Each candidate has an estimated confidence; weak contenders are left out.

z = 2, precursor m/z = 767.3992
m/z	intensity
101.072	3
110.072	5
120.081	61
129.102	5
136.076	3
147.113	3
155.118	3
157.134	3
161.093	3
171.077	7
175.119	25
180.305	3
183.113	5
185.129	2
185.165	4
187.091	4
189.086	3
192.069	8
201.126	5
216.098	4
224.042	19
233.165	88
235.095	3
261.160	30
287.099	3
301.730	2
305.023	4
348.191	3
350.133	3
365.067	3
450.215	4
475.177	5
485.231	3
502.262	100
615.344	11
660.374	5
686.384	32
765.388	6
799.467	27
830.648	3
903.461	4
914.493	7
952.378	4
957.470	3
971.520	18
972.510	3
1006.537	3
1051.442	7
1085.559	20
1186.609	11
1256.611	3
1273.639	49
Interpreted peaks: y1+ 175.119 | y4+ 502.262 | y5+ 615.344 | y6+ 686.384 | y7+ 799.467 | y8+ 914.493 | y9+ 971.520 | y10+ 1085.559 | y11+ 1186.609 | y12+ 1273.639 | b2+ 261.160 | b3+ 348.191 | y4-NH3+ 485.231 | y12-NH3+ 1256.611 | a2+ 233.165 | IA-CO internal 157.134 | ST-CO internal 161.093 | ST-H2O internal 171.077 | IA internal 185.129 | ST internal 189.086 | TN internal 216.098 | NGD internal 287.099 | immonium F 120.081
Leading candidate: FISTNGDIAIPTER (99%)
Modified residues: none; Chemical formula: C67H108N18O23; Theoretical neutral mass: 1532.7835 Da; Mass error: +0.2 ppm; Share of listed intensity explained: 80%; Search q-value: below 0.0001; Species: Bacillus subtilis; Residues whose order the peaks leave open: F1-I2, P11-E13

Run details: Sample species: Bacillus subtilis subsp. subtilis str. 168. Sample details: strain: 168. The peptides result from digestion with trypsin. The mass spectrometer used for acquisition was Q Exactive.